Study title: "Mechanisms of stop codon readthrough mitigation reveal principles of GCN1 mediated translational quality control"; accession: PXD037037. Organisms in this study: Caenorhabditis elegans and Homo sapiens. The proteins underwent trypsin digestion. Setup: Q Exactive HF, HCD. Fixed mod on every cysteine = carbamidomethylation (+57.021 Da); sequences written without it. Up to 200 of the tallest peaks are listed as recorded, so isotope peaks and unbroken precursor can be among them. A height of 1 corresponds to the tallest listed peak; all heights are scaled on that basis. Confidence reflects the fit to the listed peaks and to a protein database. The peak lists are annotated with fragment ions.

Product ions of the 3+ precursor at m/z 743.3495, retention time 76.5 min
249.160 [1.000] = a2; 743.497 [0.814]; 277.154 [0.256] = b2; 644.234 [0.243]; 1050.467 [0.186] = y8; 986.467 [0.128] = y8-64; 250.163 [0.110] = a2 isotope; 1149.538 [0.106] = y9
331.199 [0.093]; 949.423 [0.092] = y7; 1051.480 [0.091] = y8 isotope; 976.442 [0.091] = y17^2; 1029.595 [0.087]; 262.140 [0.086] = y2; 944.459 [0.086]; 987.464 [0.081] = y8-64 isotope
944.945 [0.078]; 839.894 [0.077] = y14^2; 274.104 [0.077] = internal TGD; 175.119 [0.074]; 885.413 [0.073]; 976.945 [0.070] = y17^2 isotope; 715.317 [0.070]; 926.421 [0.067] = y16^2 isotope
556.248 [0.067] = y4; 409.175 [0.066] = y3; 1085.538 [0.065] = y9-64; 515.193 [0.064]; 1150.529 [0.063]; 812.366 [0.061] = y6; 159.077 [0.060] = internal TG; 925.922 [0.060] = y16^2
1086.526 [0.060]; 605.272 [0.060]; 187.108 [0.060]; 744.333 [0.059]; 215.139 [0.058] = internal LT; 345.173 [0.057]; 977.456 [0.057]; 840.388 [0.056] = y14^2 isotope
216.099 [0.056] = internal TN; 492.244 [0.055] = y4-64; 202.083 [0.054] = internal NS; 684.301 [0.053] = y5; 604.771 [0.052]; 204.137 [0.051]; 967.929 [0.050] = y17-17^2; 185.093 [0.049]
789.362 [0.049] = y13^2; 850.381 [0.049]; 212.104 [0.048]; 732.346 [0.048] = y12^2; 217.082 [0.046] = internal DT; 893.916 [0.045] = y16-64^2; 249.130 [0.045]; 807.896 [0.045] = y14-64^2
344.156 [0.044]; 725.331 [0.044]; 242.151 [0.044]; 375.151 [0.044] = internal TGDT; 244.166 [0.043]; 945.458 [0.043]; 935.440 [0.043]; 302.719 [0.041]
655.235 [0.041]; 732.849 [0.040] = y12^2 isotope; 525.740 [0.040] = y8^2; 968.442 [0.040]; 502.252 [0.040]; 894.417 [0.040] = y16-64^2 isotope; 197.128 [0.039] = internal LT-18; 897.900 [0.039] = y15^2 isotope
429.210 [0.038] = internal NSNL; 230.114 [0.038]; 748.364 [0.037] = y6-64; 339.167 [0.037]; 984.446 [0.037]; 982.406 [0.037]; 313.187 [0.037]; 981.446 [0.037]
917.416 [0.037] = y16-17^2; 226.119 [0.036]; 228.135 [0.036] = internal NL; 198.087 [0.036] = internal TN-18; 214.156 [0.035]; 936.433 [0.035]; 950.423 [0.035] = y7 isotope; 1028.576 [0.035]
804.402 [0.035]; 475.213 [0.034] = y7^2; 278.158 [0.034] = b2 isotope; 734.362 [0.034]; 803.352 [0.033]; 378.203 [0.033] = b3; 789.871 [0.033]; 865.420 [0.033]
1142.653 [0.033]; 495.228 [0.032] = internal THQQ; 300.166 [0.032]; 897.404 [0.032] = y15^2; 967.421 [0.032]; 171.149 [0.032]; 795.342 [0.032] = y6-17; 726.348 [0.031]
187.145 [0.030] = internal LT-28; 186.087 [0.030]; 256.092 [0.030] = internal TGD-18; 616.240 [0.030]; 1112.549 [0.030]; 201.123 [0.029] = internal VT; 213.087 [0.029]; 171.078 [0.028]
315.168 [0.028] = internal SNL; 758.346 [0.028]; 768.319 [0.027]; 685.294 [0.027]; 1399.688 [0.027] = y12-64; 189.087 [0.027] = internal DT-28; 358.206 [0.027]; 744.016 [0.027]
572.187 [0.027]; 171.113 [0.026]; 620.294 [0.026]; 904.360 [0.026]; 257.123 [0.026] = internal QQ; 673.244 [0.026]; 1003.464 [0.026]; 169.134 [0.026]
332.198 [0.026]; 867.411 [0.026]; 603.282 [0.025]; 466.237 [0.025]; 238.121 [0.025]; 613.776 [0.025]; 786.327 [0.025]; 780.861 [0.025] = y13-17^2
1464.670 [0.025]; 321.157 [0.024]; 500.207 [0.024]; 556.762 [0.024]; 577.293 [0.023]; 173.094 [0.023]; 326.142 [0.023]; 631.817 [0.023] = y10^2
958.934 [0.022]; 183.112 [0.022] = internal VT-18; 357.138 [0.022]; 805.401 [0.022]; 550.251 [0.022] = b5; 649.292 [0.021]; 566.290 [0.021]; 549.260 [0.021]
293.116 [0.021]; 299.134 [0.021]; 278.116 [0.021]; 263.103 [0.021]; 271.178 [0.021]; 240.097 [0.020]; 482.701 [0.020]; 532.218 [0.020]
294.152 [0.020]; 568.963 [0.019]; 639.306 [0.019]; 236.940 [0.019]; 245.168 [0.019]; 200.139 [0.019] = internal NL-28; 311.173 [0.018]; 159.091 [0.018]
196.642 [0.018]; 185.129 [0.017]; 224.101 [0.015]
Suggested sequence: YLTGDTNSNLVTHQQFM(+15.99)DK
ID confidence: 99%
Mods: oxidation on M17
Error: +2.3 ppm
Bond coverage: 15 of 18
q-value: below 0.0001
Species: Caenorhabditis elegans
Measured neutral mass: 2227.027 Da
Stretches of unproven order: Y1-L2, S8-N9, D18-K19